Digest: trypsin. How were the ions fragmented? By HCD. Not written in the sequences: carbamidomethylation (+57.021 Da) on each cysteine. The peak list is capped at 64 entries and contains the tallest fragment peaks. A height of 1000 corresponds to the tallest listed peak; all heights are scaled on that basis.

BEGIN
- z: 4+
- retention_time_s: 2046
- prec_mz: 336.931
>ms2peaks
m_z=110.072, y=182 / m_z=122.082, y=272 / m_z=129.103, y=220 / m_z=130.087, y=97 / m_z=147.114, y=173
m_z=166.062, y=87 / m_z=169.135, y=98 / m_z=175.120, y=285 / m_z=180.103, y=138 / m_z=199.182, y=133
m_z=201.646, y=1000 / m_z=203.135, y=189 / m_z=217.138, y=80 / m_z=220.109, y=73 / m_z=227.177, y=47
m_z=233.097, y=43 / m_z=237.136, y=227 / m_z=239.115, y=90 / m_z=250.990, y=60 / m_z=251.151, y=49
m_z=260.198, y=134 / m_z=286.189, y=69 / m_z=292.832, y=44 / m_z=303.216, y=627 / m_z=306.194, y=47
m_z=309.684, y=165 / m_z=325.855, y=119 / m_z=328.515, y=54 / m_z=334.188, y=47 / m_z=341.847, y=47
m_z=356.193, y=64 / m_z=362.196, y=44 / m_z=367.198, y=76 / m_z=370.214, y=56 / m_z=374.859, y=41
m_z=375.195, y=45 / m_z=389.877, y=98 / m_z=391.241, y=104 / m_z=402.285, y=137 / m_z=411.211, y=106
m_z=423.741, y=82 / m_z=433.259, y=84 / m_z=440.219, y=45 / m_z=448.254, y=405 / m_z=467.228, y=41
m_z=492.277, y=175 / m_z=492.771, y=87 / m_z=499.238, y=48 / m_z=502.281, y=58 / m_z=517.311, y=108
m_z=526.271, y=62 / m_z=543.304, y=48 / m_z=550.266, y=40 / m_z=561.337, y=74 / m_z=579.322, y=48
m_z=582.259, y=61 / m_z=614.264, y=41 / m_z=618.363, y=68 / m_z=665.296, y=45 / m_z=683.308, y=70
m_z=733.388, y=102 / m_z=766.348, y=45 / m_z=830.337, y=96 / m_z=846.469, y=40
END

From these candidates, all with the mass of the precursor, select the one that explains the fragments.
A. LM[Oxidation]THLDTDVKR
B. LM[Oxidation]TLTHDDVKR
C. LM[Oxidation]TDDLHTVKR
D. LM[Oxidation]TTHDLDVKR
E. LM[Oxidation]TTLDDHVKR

A; LM[Oxidation]THLDTDVKR. The matched b and y ions number 15 for A, 8 for B, 7 for C, 8 for D and 7 for E.

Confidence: firm
Fragment assignments:
mz,ion
175.120,y1
303.216,y2
402.285,y3
201.646,y3++
517.311,y4
618.363,y5
309.684,y5++
733.388,y6
367.198,y6++
846.469,y7
423.741,y7++
328.515,y8+++
362.196,y9+++
411.211,y10+++
499.238,b4
286.189,y2-NH3
239.115,internal-TH
251.151,internal-HL
467.228,internal-THLD
110.072,imm(H)